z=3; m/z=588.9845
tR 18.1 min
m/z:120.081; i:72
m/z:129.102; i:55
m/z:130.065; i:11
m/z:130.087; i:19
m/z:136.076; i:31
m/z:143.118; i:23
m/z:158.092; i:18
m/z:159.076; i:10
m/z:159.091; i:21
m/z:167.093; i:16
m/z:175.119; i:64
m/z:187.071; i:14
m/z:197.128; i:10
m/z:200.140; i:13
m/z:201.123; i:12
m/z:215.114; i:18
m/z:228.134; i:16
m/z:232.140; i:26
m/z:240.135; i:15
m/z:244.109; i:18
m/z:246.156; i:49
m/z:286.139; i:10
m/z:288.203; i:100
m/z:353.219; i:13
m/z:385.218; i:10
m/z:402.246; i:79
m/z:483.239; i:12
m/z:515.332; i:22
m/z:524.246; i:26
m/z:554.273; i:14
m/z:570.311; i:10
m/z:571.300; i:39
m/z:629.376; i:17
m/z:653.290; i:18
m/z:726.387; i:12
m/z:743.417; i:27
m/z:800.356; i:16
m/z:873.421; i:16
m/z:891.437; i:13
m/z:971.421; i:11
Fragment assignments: {"175.119": "y1 +R", "232.140": "y2 +G", "402.246": "y4 +GI", "515.332": "y5 +L", "629.376": "y6 +N", "743.417": "y7 +N", "187.071": "b2 +EG", "286.139": "b3 +V", "158.092": "y1-NH3", "215.114": "y2-NH3", "385.218": "y4-NH3", "726.387": "y7-NH3", "891.437": "b8-H2O", "159.076": "a2", "228.134": "int GIG"}
Rank 1: EGVIQH(cam)STINNLGIGR [medium, 65%]
Precursor neutral mass: 1763.932 Da

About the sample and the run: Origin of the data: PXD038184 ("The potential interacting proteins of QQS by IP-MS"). The analysed material came from Arabidopsis thaliana. Sample details: material: anthers; time: flower stage 12-15; extract: immunoprecipitate. Peptides were produced with trypsin as the protease. Instrument = LTQ; fragmentation = HCD.